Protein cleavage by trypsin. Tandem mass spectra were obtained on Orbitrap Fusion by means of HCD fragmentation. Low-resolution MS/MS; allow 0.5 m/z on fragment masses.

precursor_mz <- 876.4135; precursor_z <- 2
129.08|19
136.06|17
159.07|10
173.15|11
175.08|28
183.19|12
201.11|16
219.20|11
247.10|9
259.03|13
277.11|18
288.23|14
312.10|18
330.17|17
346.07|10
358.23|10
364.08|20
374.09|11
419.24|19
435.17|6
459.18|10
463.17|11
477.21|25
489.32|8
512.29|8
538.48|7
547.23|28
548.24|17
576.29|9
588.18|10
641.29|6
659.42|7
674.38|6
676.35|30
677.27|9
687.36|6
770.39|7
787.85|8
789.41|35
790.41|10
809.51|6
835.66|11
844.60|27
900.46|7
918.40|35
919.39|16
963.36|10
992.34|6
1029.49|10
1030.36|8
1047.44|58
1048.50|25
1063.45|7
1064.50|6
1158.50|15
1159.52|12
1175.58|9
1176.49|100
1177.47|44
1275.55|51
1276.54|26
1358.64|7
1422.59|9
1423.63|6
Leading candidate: LSEM(ox)VEEELEQMIR
Conf.: confident
PTMs: oxidation on M4 | Molecular formula: C72H122N18O28S2 | Precursor error: +0.4 ppm | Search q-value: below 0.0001 | Observed mass: 1750.812 Da | Residues whose order the peaks leave open: L1-S2
Interpreted peaks:
129.08|19 "?"
136.06|17 "?"
159.07|10 "?"
173.15|11 "a2"
175.08|28 "y1"
183.19|12 "b2-H2O"
201.11|16 "b2"
219.20|11 "?"
247.10|9 "?"
259.03|13 "?"
277.11|18 "?"
288.23|14 "y2"
312.10|18 "b3-H2O"
330.17|17 "b3"
346.07|10 "?"
358.23|10 "?"
364.08|20 "?"
374.09|11 "?"
419.24|19 "y3"
435.17|6 "?"
459.18|10 "b4-H2O"
463.17|11 "?"
477.21|25 "b4"
489.32|8 "?"
512.29|8 "?"
538.48|7 "?"
547.23|28 "y4"
548.24|17 "?"
576.29|9 "b5"
588.18|10 "?"
641.29|6 "?"
659.42|7 "y5-NH3"
674.38|6 "?"
676.35|30 "y5"
677.27|9 "?"
687.36|6 "b6-H2O"
770.39|7 "?"
787.85|8 "?"
789.41|35 "y6"
790.41|10 "y6 13C"
809.51|6 "?"
835.66|11 "?"
844.60|27 "?"
900.46|7 "y7-H2O"
918.40|35 "y7"
919.39|16 "y7 13C"
963.36|10 "b8"
992.34|6 "?"
1029.49|10 "y8-H2O"
1030.36|8 "y8-H2O 13C"
1047.44|58 "y8"
1048.50|25 "y8 13C"
1063.45|7 "?"
1064.50|6 "?"
1158.50|15 "y9-H2O"
1159.52|12 "?"
1175.58|9 "?"
1176.49|100 "y9"
1177.47|44 "y9 13C"
1275.55|51 "y10"
1276.54|26 "y10 13C"
1358.64|7 "?"
1422.59|9 "y11"
1423.63|6 "y11 13C"